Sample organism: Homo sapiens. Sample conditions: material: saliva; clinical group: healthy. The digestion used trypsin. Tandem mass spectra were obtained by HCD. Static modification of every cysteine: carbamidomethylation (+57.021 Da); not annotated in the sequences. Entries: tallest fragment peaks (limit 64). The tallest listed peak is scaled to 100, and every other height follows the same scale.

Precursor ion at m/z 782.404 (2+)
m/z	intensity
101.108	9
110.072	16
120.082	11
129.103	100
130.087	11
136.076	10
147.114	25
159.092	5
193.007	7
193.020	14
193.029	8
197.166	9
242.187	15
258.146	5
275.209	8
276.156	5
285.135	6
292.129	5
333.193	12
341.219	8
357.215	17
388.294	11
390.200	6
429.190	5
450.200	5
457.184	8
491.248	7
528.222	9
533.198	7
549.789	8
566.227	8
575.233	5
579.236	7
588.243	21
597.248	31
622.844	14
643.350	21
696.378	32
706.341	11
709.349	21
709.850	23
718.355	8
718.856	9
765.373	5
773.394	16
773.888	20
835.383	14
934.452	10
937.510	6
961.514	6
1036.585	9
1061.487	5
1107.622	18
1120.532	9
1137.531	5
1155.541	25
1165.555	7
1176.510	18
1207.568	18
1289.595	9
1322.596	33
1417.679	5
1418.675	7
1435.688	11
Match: unassigned
Neutral mass: 1562.793 Da